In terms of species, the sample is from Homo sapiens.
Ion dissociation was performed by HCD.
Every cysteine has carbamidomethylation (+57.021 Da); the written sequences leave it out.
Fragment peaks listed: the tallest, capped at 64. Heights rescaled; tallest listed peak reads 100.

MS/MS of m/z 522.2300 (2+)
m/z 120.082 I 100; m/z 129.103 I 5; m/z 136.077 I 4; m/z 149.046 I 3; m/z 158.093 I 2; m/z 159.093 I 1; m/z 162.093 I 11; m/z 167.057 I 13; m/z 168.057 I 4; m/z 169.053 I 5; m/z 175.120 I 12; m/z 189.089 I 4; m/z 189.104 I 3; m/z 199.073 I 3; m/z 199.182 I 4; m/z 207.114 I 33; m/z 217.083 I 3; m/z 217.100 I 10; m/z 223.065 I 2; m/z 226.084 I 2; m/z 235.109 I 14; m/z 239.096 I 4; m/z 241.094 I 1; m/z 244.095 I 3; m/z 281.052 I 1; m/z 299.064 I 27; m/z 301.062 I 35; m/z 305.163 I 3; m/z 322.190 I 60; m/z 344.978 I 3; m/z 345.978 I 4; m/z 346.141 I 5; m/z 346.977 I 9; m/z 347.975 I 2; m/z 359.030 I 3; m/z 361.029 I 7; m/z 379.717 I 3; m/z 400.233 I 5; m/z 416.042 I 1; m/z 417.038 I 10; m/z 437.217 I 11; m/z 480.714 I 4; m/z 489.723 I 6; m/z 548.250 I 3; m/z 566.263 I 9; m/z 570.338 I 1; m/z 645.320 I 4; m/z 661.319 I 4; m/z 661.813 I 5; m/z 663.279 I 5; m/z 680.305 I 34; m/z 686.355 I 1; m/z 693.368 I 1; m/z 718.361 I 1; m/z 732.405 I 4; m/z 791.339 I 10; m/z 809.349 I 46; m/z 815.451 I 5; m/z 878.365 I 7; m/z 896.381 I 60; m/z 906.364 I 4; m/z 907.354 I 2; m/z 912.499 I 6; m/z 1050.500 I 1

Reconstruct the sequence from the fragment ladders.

Given a precursor m/z of 522.2300 and a charge of 2+, the neutral mass equals 1042.445 Da.

y series, read from the C-terminus, starting from water plus a proton (19.018):
y1 175.120: +156.102 = R
y2 322.190: +147.070 = F
y3 437.217: +115.027 = D
y4 566.263: +129.046 = E
y5 680.305: +114.042 = N
y6 809.349: +129.044 = E
y7 896.381: +87.032 = S
From the final y ion to the full peptide (MH+): 147.07 = F

The peptide in the match is FSENEDFR, at 1042.436 Da by calculation.

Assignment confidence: high
Annotated peaks: 120.08 is immonium F, 158.09 is y1-NH3, 175.12 is y1, 189.09 is int(SE-CO), 199.07 is int(SE-H2O), 207.11 is a2, 217.08 is int(SE), 217.10 is b2-H2O, 226.08 is int(EN-H2O), 235.11 is b2, 244.10 is int(EN), 305.16 is y2-NH3, 322.19 is y2, 346.14 is b3-H2O, 437.22 is y3, 548.25 is y4-H2O, 566.26 is y4, 663.28 is y5-NH3, 680.31 is y5, 791.34 is y6-H2O, 809.35 is y6, 878.37 is y7-H2O, 896.38 is y7